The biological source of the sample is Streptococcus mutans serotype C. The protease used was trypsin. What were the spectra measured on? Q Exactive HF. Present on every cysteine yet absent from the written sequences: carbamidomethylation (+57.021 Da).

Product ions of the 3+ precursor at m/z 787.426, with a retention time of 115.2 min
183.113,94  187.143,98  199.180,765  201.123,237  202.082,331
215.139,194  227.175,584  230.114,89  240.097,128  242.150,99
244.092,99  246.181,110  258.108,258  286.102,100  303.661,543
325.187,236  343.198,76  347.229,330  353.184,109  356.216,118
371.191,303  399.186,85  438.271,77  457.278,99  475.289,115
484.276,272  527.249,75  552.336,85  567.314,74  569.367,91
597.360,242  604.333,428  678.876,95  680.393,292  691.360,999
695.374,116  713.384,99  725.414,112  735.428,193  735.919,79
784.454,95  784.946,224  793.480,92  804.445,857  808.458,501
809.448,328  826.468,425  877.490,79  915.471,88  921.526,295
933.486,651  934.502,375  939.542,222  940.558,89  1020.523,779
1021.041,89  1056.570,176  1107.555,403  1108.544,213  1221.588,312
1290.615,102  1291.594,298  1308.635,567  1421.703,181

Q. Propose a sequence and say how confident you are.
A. LLEQLQTIISNSSELSEQTVK, 0.99

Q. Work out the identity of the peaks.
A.
- 183.113: IS-H2O internal
- 187.143: TI-CO internal
- 199.180: a2
- 201.123: IS internal
- 202.082: SN internal
- 215.139: TI internal
- 227.175: b2
- 230.114: QT internal
- 240.097: EQ-H2O internal
- 242.150: QL internal
- 246.181: y2
- 258.108: EQ internal
- 325.187: LQT-H2O internal
- 343.198: LQT internal
- 347.229: y3
- 353.184: LEQ-H2O internal
- 356.216: b3
- 371.191: LEQ internal
- 457.278: y4-H2O
- 475.289: y4
- 484.276: b4
- 569.367: a5
- 597.360: b5
- 604.333: y5
- 691.360: y6
- 725.414: b6
- 804.445: y7
- 808.458: b7-H2O
- 809.448: b7-NH3
- 826.468: b7
- 915.471: y8-H2O
- 921.526: b8-H2O
- 933.486: y8
- 939.542: b8
- 1020.523: y9
- 1107.555: y10
- 1221.588: y11
- 1290.615: y12-H2O
- 1291.594: y12-NH3
- 1308.635: y12
- 1421.703: y13

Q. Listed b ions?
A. b2, b3, b4, b5, b6, b7 and b8.